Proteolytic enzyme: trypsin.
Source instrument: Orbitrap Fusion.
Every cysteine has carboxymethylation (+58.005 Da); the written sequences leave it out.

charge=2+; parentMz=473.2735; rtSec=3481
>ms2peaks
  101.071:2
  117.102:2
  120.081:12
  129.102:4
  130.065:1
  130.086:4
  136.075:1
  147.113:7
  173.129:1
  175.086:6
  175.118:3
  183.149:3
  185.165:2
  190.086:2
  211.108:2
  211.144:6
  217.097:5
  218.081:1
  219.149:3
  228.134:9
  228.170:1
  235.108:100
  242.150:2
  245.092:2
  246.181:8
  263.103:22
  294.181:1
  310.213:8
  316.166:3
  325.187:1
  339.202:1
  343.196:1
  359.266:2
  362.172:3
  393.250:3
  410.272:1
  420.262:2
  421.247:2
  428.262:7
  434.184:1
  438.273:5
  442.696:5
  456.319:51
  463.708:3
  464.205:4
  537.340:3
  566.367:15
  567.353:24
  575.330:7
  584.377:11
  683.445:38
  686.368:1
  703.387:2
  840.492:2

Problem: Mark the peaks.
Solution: {"imm. Q": 101.07, "imm. F": 120.08, "y1-H2O": 129.10, "y1-NH3": 130.09, "y1": 147.11, "internal-PL-CO": 183.15, "internal-PL": 211.14, "internal-VQ": 228.13, "y2-H2O": 228.17, "a2": 235.11, "b2-H2O": 245.09, "y2": 246.18, "b2": 263.10, "internal-PLV": 310.21, "internal-VQP": 325.19, "internal-QPL": 339.20, "y3": 359.27, "b3": 362.17, "internal-VQPL": 438.27, "y4": 456.32, "y5-NH3": 567.35, "y5": 584.38, "y6": 683.45}

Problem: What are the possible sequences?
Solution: DFVQPLVK [99%]

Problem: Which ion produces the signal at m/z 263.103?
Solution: The peak at m/z 263.103 comes from b2, that is, the first 2 residues (DF), charge 1+.

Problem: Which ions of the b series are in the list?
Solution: b2 and b3.